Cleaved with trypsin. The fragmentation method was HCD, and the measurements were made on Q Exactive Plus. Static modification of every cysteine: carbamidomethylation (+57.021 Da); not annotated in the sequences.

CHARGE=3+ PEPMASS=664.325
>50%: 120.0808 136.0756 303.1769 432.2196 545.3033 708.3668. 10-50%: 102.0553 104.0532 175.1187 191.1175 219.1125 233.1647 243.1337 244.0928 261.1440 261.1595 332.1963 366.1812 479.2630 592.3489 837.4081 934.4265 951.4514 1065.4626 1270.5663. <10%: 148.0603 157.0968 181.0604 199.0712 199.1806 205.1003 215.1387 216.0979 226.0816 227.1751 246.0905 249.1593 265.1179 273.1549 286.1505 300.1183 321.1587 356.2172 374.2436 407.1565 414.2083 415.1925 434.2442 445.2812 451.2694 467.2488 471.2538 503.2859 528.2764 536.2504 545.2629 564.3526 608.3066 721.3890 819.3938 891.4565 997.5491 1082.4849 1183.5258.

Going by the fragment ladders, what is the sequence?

At charge 3+, a precursor m/z of 664.325 gives a neutral mass of 1989.953 Da.

Series: y; read from: C-terminus; start: water plus a proton (19.018):
y1 175.1187: +156.1009 = R
y2 303.1769: +128.0582 = Q
y3 432.2196: +129.0427 = E
y4 545.3033: +113.0837 = L/I
y5 708.3668: +163.0635 = Y
y6 837.4081: +129.0413 = E
y7 951.4514: +114.0433 = N
y8 1082.4849: +131.0335 = M
y10 1270.5663: +188.0814 = tentatively G + M, or S + T, order unknown
Last y ion to MH+: 720.39 = residues not identified by this step

Starting from a proton (1.007), the b series reads from the N-terminus:
b2 219.1125: +218.1052 = tentatively A + F, order unknown
b3 366.1812: +147.0687 = F
b4 479.2630: +113.0818 = L/I
b5 592.3489: +113.0859 = L/I
b6 721.3890: +129.0401 = E

From these steps alone: (218.1052 Da)FLLE(188.0814 Da)MNEYLEQR. Each L may be isoleucine.

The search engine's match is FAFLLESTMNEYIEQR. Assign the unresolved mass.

218.1052 Da is FA, whose residues add up to 218.106.
188.0814 Da is ST, whose residues add up to 188.080.
Total: 1989.951 Da calculated, 1989.953 Da from the precursor.

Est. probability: 99%
Matched peaks:
120.0808,imm. F
545.3033,y4
708.3668,y5
432.2196,y3
136.0756,imm. Y
303.1769,y2
951.4514,y7
219.1125,b2
366.1812,b3
104.0532,imm. M
191.1175,a2
837.4081,y6
175.1187,y1
261.1595,FL internal
243.1337,LE internal
479.2630,b4
102.0553,imm. E
244.0928,NE internal
934.4265,y7-NH3
1270.5663,y10
332.1963,AFL internal
233.1647,FL-CO internal
592.3489,b5
1065.4626,y8-NH3
215.1387,LE-CO internal
286.1505,y2-NH3
1082.4849,y8
451.2694,a4
356.2172,LLE internal
721.3890,b6
246.0905,MN internal
414.2083,y3-H2O
227.1751,LL internal
226.0816,NE-H2O internal
374.2436,FLL internal
199.1806,LL-CO internal
564.3526,a5
445.2812,AFLL internal
216.0979,NE-CO internal
407.1565,NEY internal
891.4565,b8-H2O
503.2859,FLLE internal
528.2764,y4-NH3
415.1925,y3-NH3
819.3938,y6-H2O
273.1549,y4²⁺